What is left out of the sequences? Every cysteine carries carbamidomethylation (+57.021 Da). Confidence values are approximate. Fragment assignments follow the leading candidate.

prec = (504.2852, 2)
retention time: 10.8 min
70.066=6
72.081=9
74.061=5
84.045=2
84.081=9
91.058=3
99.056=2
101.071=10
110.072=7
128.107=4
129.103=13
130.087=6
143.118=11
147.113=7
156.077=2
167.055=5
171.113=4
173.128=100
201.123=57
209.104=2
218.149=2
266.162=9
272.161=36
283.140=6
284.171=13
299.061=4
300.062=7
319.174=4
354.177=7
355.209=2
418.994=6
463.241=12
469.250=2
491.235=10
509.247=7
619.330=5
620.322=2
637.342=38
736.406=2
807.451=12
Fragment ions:
  70.066 immonium P
  72.081 immonium V
  74.061 a_1
  84.081 immonium K-NH3
  110.072 immonium H
  129.103 y_1-H2O
  130.087 y_1-NH3
  143.118 int(VA-CO)
  147.113 y_1
  171.113 int(VA)
  173.128 a_2
  201.123 b_2
  209.104 int(AH)
  266.162 y_2-H2O
  272.161 b_3
  283.140 int(PAN)
  284.171 y_2
  319.174 y_6++
  354.177 int(PANA)
  355.209 y_3
  469.250 y_4
  491.235 int(PANAH)
  637.342 y_6
  736.406 y_7
  807.451 y_8
Ranked matches:
#1 TVAVPANAHK (99%)
PTMs: none | Explained intensity: 84% | Cleavages seen: 7 of 9 | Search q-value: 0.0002 | From protein: Transcriptional regulator, CarD family (SAMN04488557_3136, A0A1I7NRU4) | Position in protein: 108-117

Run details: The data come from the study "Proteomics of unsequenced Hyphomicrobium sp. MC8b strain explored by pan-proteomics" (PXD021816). Species: Hyphomicrobium sp. MC8b. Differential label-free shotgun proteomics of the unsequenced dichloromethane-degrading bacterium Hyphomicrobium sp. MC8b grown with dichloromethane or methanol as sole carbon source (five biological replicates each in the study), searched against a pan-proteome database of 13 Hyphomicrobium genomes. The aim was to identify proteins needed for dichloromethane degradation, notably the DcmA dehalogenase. Sample conditions: strain: MC8b; material: cells; medium: mineral minimal medium; time: exponential phase; genome: PRJEB40967. Proteolysis: trypsin. Acquisition was done on Q Exactive HF.